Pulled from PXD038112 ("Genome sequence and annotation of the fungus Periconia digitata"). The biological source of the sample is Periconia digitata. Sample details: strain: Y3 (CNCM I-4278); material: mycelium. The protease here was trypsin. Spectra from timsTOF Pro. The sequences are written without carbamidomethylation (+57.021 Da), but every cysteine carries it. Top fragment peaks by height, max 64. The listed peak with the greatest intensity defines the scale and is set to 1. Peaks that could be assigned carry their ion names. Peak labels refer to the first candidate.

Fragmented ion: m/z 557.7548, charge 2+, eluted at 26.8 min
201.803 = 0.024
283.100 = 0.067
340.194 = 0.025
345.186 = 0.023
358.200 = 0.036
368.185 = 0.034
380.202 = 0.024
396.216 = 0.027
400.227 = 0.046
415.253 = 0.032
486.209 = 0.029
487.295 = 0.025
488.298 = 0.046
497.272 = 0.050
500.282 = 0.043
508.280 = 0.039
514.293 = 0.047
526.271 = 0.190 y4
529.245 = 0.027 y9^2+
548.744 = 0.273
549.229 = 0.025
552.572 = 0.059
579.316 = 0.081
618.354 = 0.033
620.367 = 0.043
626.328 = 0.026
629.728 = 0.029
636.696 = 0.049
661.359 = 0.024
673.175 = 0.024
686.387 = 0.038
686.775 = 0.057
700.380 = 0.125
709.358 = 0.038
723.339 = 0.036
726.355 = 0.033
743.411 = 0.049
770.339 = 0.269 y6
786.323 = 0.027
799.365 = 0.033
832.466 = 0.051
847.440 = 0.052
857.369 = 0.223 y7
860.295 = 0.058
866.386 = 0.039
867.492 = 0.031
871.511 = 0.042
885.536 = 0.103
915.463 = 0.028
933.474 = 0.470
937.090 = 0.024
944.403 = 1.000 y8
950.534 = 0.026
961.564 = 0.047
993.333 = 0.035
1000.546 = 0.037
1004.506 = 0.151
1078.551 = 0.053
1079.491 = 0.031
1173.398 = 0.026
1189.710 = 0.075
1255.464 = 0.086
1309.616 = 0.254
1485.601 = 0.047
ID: GISSDEFFGR
Probability correct: 99%
Could also be: -
Modifications: none
Elemental formula: C49H71N13O17
Cleavages seen: 5 of 9
Precursor neutral mass: 1113.495 Da